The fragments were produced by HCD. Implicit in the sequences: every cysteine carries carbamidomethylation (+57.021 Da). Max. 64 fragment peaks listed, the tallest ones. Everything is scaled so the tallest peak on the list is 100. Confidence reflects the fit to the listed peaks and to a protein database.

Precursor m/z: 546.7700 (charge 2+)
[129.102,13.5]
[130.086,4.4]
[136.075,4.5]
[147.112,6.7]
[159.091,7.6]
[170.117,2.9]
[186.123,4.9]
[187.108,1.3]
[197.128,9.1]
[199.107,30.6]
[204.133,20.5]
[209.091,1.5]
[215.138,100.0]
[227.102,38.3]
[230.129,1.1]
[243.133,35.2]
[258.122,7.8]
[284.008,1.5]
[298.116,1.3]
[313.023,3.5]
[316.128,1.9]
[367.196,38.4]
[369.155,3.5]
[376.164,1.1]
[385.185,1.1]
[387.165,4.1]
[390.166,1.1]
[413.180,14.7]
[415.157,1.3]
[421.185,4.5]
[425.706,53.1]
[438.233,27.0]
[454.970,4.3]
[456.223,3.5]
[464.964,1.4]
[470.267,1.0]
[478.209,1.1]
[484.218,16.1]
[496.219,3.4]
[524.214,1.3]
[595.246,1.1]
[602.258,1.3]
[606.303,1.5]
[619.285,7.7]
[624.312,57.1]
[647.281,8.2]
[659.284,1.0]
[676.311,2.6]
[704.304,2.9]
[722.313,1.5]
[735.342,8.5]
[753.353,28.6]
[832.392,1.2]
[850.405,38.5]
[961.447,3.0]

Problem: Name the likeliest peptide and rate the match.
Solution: IEPEWAYGK
Confidence: 0.99

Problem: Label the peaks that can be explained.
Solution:
147.112 → y1
204.133 → y2
367.196 → y3
438.233 → y4
624.312 → y5
753.353 → y6
850.405 → y7
425.706 → y7^2+
243.133 → b2
129.102 → y1-H2O
130.086 → y1-NH3
186.123 → y2-H2O
187.108 → y2-NH3
735.342 → y6-H2O
832.392 → y7-H2O
215.138 → a2
199.107 → internal-EP-CO
209.091 → internal-EP-H2O
227.102 → internal-EP
230.129 → internal-WA-CO
258.122 → internal-WA
298.116 → internal-EW-H2O
316.128 → internal-EW
369.155 → internal-EWA-H2O
387.165 → internal-EWA
413.180 → internal-PEW
421.185 → internal-WAY
478.209 → internal-WAYG
484.218 → internal-PEWA
647.281 → internal-PEWAY
704.304 → internal-PEWAYG
136.075 → Imm-Y
159.091 → Imm-W

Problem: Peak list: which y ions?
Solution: y1, y2, y3, y4, y5, y6 and y7.